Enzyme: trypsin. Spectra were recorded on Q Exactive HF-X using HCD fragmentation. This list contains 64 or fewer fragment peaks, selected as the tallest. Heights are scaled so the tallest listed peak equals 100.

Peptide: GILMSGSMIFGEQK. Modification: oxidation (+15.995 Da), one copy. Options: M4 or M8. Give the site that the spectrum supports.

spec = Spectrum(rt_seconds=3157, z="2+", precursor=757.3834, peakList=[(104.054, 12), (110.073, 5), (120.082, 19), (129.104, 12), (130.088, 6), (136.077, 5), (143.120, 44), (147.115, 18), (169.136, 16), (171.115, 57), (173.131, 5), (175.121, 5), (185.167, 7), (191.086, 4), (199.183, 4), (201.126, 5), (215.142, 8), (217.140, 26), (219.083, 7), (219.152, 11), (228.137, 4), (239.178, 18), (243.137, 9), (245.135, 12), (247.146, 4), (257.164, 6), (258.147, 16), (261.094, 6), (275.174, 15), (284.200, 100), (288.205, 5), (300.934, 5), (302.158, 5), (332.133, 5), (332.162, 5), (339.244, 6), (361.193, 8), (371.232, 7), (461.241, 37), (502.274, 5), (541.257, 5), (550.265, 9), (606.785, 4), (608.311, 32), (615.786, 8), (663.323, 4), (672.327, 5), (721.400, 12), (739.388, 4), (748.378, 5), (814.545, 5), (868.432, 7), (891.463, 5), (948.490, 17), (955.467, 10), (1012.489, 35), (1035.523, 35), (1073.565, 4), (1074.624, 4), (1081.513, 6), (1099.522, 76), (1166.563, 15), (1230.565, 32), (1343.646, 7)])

The answer is M8, corresponding to GILMSGSM[Oxidation]IFGEQK. Putting the modification on M8 matches y8+ at 955.467, y9+ at 1012.489 and y10+ at 1099.522; putting it on M4 does not.

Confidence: 0.99
Ions assigned:
m/z 104.054: imm(M)
m/z 120.082: imm(F)
m/z 129.104: y1-H2O+
m/z 130.088: y1-NH3+
m/z 143.120: a2+
m/z 147.115: y1+
m/z 171.115: b2+
m/z 191.086: int. MS-CO
m/z 217.140: int. LM-CO
m/z 219.083: int. MS
m/z 245.135: int. LM
m/z 257.164: y2-H2O+
m/z 258.147: y2-NH3+
m/z 275.174: y2+
m/z 284.200: b3+
m/z 461.241: y4+
m/z 502.274: b5+
m/z 541.257: y10-H2O++
m/z 550.265: y10++
m/z 606.785: y11-H2O++
m/z 608.311: y5+
m/z 615.786: y11++
m/z 663.323: y12-H2O++
m/z 672.327: y12++
m/z 721.400: y6+
m/z 748.378: prec-H2O++
m/z 868.432: y7+
m/z 891.463: y8-CH4SO+
m/z 948.490: y9-CH4SO+
m/z 955.467: y8+
m/z 1012.489: y9+
m/z 1035.523: y10-CH4SO+
m/z 1081.513: y10-H2O+
m/z 1099.522: y10+
m/z 1166.563: y11-CH4SO+
m/z 1230.565: y11+
m/z 1343.646: y12+